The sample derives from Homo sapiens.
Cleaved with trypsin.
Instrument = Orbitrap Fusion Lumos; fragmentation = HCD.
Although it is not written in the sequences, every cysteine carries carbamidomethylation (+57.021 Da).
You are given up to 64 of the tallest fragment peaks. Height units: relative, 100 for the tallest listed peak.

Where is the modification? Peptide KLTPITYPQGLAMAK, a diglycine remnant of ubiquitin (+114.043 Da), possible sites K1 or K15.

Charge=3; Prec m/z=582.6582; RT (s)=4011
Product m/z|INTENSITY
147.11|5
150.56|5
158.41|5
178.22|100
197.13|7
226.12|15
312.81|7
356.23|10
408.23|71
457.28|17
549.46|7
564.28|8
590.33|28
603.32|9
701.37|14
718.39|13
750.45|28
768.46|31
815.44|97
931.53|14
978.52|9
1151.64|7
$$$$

Evidence: y_8++ at 408.23, b_6+ at 768.46 and y_8+ at 815.44. Fits K1. Does not fit K15. Result: site K1, K[GG]LTPITYPQGLAMAK.

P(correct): 99%
Fragment ions:
  147.11 y_1+
  226.12 int. PQ
  356.23 b_2+
  408.23 y_8++
  457.28 b_3+
  590.33 y_6+
  701.37 y_7-NH3+
  718.39 y_7+
  750.45 b_6-H2O+
  768.46 b_6+
  815.44 y_8+
  931.53 b_7+